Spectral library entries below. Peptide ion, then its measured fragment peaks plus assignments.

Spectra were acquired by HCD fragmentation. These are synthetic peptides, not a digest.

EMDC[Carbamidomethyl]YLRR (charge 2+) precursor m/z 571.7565
112.087 = 12.4 (imm. R-NH3);
129.103 = 3.8;
133.043 = 10.0 (imm. C(cam));
133.061 = 6.4;
136.076 = 4.4 (imm. Y);
157.108 = 2.5 (y(1)-H2O+);
158.092 = 3.4 (y(1)-NH3+);
167.081 = 23.6;
175.119 = 48.3 (y(1)+);
185.092 = 28.6;
215.085 = 7.5;
233.095 = 28.4 (a(2)+);
243.080 = 12.4 (b(2)-H2O+);
247.074 = 2.4 (internal MD);
253.165 = 2.5;
255.145 = 6.9;
261.089 = 3.8 (b(2)+);
272.171 = 2.5;
276.065 = 7.2 (internal DC[Carbamidomethyl]);
296.106 = 7.4 (internal C[Carbamidomethyl]Y-CO);
304.188 = 3.6 (y(4)++);
314.193 = 13.9 (y(2)-NH3+);
324.102 = 3.9 (internal C[Carbamidomethyl]Y);
338.698 = 5.6;
348.117 = 2.7;
358.106 = 9.7 (b(3)-H2O+);
375.133 = 7.6;
375.690 = 9.9 (y(5)-NH3++);
384.202 = 100.0 (y(5)++);
427.129 = 4.8;
427.277 = 25.5 (y(3)-NH3+);
433.202 = 4.9 (y(6)-NH3++);
439.127 = 2.9 (internal DC[Carbamidomethyl]Y);
441.716 = 10.0 (y(6)++);
444.303 = 2.4 (y(3)+);
490.143 = 2.6;
498.725 = 2.6 (y(7)-NH3++);
507.236 = 23.8 (y(7)++);
518.136 = 3.4 (b(4)-H2O+);
526.252 = 3.9;
547.333 = 3.6;
554.237 = 3.3;
562.752 = 38.7 (prec-H2O++);
590.191 = 2.5;
590.340 = 26.4 (y(4)-NH3+);
593.285 = 4.5 (internal C[Carbamidomethyl]YLR);
607.365 = 3.0 (y(4)+);
611.296 = 9.2;
707.366 = 4.4;
708.317 = 3.5;
725.369 = 2.3;
726.320 = 4.7;
733.346 = 2.3;
750.370 = 19.6 (y(5)-NH3+);
767.397 = 2.6 (y(5)+);
822.390 = 6.4;
840.406 = 3.4;
848.377 = 2.5;
865.397 = 33.0 (y(6)-NH3+);
882.424 = 3.2 (y(6)+);
940.398 = 2.7 (a(7)+);
968.395 = 8.3 (b(7)+);
986.406 = 12.4;
996.442 = 4.5 (y(7)-NH3+)
Est. probability: 99%

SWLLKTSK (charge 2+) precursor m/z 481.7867
115.050 = 22.2;
129.067 = 1.5;
129.102 = 43.2 (y(1)-H2O+);
130.065 = 6.9;
130.086 = 5.3 (y(1)-NH3+);
132.081 = 30.0;
147.113 = 8.9 (y(1)+);
158.060 = 1.6;
158.083 = 1.5;
159.092 = 10.3 (imm. W);
170.060 = 2.9;
183.092 = 3.5;
183.149 = 1.2;
185.128 = 1.4;
187.087 = 34.3;
199.180 = 5.9 (internal LL-CO);
201.102 = 1.8;
212.139 = 1.6 (internal KT-H2O);
216.134 = 3.3 (y(2)-H2O+);
227.176 = 2.9 (internal LL);
228.113 = 1.2;
229.097 = 3.9;
230.150 = 2.7 (internal KT);
234.145 = 12.1 (y(2)+);
242.186 = 10.2 (internal LK);
243.150 = 1.4;
246.123 = 100.0 (a(2)+);
255.149 = 2.6;
256.107 = 1.6 (b(2)-H2O+);
258.145 = 2.2;
270.146 = 1.9;
272.176 = 5.2;
273.153 = 1.7;
274.118 = 63.2 (b(2)+);
291.167 = 1.6;
299.171 = 2.8;
317.182 = 9.4 (y(3)-H2O+);
335.192 = 40.1 (y(3)+);
343.234 = 4.1 (internal LKT);
345.177 = 2.3;
345.231 = 2.2 (y(6)++);
355.270 = 4.6 (internal LLK);
371.228 = 1.7;
387.202 = 6.8 (b(3)+);
394.284 = 2.4;
415.760 = 1.6;
420.298 = 2.6;
429.758 = 2.2 (y(7)-NH3++);
430.264 = 3.0 (internal LKTS);
438.309 = 2.0;
445.277 = 7.0 (y(4)-H2O+);
446.272 = 1.8;
448.275 = 1.3;
456.318 = 13.9 (internal LLKT);
458.260 = 1.2;
463.287 = 24.8 (y(4)+);
525.340 = 2.9;
543.350 = 3.7;
558.361 = 5.0 (y(5)-H2O+);
561.359 = 1.5;
576.371 = 30.2 (y(5)+);
671.445 = 4.8 (y(6)-H2O+);
689.455 = 42.5 (y(6)+);
701.459 = 1.2
Est. probability: 99%

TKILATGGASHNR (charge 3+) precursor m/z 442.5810
110.071 = 4.7 (imm. H);
127.087 = 2.9;
129.102 = 100.0;
131.082 = 2.0 (internal TG-CO);
145.097 = 4.3 (internal AT-CO);
155.082 = 3.2 (internal AT-H2O);
155.118 = 2.1;
157.134 = 9.6 (internal LA-CO);
159.076 = 3.3 (internal TG);
173.092 = 4.6 (internal AT);
175.119 = 8.2 (y(1)+);
185.128 = 12.8 (internal LA);
195.112 = 2.0;
197.165 = 3.9;
199.180 = 25.5 (internal IL-CO);
212.139 = 6.7 (b(2)-H2O+);
213.123 = 2.2 (b(2)-NH3+);
213.614 = 6.2 (y(3)++);
216.098 = 4.5 (internal TGG);
224.176 = 2.1;
225.099 = 3.7 (internal SH);
227.175 = 17.9 (internal IL);
230.150 = 21.4 (b(2)+);
241.155 = 1.9;
257.130 = 7.0 (y(4)++);
270.181 = 8.9;
272.135 = 3.8 (y(2)-NH3+);
287.135 = 2.3 (internal ATGG);
289.162 = 10.1 (y(2)+);
292.649 = 3.5 (y(5)++);
298.213 = 3.3 (internal ILA);
308.196 = 2.4;
321.160 = 7.2 (y(6)++);
325.224 = 6.8 (b(3)-H2O+);
343.234 = 11.5 (b(3)+);
349.670 = 15.0 (y(7)++);
382.178 = 1.8;
391.188 = 6.2 (y(8)-H2O++);
396.181 = 3.0;
400.193 = 17.0 (y(8)++);
405.186 = 4.9;
409.192 = 3.6 (y(3)-NH3+);
410.178 = 2.0 (internal ASHN);
426.220 = 12.7 (y(3)+);
426.707 = 6.1 (y(9)-H2O++);
435.713 = 6.2 (y(9)++);
456.318 = 1.9 (b(4)+);
483.245 = 3.1 (y(10)-H2O++);
492.255 = 2.6 (y(10)++);
496.227 = 3.1 (y(4)-NH3+);
513.253 = 21.4 (y(4)+);
584.290 = 7.6 (y(5)+);
641.311 = 15.9 (y(6)+);
680.320 = 2.2 (y(7)-H2O+);
681.309 = 4.3 (y(7)-NH3+);
698.333 = 40.0 (y(7)+);
755.359 = 1.9;
781.369 = 2.3 (y(8)-H2O+);
782.357 = 3.1 (y(8)-NH3+);
799.381 = 28.2 (y(8)+);
852.405 = 3.5 (y(9)-H2O+);
853.399 = 3.8 (y(9)-NH3+);
870.418 = 28.1 (y(9)+);
983.504 = 5.0 (y(10)+)
Est. probability: 98%